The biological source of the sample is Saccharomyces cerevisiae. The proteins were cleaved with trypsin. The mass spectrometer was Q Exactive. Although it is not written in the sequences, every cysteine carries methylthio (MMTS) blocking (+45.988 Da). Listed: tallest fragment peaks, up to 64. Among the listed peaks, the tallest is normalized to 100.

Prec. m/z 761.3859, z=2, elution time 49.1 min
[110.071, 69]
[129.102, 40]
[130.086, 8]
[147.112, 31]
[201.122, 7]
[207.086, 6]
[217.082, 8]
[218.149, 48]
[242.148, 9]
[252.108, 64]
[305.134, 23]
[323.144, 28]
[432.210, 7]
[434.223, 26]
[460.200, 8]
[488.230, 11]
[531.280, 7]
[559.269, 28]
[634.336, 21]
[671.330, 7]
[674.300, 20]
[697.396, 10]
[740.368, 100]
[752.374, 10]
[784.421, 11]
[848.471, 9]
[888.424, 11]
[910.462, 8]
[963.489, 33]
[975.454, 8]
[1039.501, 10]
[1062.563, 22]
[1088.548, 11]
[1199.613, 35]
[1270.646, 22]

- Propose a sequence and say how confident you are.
  - HNAHVDTISISEAK, 0.99

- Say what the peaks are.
  imm. H 110.071; y1-H2O 129.102; y1-NH3 130.086; y1 147.112; y2-NH3 201.122; internal DT 217.082; y2 218.149; b2 252.108; b3-H2O 305.134; b3 323.144; a4 432.210; y4 434.223; b4 460.200; b9++ 488.230; b5 559.269; y6 634.336; b6 674.300; p-H2O++ 752.374; y8 848.471; b8 888.424; y9 963.489; b9 975.454; y10 1062.563; b10 1088.548; y11 1199.613; y12 1270.646

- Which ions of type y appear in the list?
  y1, y2, y4, y6, y8, y9, y10, y11 and y12.

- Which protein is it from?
  60S ribosomal export protein NMD3 (NMD3, P38861), residues 181 to 194.